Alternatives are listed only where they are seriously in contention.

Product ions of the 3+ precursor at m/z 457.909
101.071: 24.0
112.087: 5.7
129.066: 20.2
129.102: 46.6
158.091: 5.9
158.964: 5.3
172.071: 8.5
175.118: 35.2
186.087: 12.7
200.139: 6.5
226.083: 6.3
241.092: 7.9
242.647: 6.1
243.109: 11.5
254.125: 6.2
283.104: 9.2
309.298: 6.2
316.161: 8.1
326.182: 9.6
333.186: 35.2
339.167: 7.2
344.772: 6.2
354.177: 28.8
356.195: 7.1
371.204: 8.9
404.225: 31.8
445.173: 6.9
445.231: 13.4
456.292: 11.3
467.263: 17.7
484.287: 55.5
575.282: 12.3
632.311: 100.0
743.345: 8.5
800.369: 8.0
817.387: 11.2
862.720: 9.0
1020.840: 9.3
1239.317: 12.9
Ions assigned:
y1+ +R: 175.12
y3+ +GT: 333.19
y4+ +A: 404.23
y7+ +GGN: 632.31
y9+ +GQ: 817.39
b2+ +KA: 200.14
b4+ +GN: 371.20
b5+ +L: 484.29
b5++: 242.65
y1-NH3+: 158.09
y3-NH3+: 316.16
y8-NH3+: 743.35
y9-NH3+: 800.37
b4-NH3+: 354.18
b5-NH3+: 467.26
a5+: 456.29
internal AG: 129.07
internal GN: 172.07
internal GQ: 186.09
internal AGN: 243.11
internal AGNL: 356.20
Q immonium: 101.07
R-NH3 immonium: 112.09
Candidate sequences:
1. KAGNLAGQGGNAGTR	99%
Modified residues: none | Chemical formula: C54H94N22O20 | Monoisotopic mass: 1370.7015 Da | Share of listed intensity explained: 73% | Protein: Translation initiation factor IF-2 (infB, A0AAE6IRQ9) | Measured neutral mass: 1370.705 Da

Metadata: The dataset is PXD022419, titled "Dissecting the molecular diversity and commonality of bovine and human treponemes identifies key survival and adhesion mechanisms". Sample details: material: cell pellet. Enzymatic digestion was performed using trypsin. Instrument | Q Exactive.